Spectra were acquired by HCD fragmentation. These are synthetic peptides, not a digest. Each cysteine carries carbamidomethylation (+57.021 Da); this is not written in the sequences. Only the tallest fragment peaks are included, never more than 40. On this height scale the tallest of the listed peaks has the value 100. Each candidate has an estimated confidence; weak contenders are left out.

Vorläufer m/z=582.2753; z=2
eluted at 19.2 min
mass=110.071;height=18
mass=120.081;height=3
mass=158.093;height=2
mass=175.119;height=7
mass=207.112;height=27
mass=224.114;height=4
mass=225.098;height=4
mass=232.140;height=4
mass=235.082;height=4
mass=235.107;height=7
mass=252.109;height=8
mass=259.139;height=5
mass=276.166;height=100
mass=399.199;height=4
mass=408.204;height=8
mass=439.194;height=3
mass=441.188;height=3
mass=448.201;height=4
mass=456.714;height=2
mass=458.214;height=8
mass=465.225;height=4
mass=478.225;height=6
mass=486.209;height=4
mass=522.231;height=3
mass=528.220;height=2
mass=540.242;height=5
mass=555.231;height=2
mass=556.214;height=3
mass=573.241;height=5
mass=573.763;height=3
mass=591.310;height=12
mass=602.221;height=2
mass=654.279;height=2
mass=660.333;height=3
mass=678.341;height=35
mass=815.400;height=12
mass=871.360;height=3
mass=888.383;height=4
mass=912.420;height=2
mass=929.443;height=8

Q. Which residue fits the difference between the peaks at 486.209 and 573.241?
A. The gap equals 87.032 and corresponds to serine (S), which has a residue mass of 87.032.

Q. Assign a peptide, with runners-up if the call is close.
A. SFNHSLSDTR
Est. probability: 99%
Other contenders: nothing close

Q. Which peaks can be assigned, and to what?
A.
mz,ion
175.12,y1
276.17,y2
478.23,y4
591.31,y5
678.34,y6
815.40,y7
408.20,y7^2
929.44,y8
465.23,y8^2
235.11,b2
486.21,b4
573.24,b5
888.38,b8
158.09,y1-17
259.14,y2-17
660.33,y6-18
399.20,y7-18^2
912.42,y8-17
456.71,y8-17^2
555.23,b5-18
556.21,b5-17
871.36,b8-17
207.11,a2
458.21,a4
573.76,precursor-17^2
224.11,int. NH-28
225.10,int. HS
252.11,int. NH
110.07,immonium H
120.08,immonium F

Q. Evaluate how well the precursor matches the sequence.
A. theoretical_mz=582.2756; error=-0.6 ppm.

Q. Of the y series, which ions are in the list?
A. y1, y2, y4, y5, y6, y7 and y8.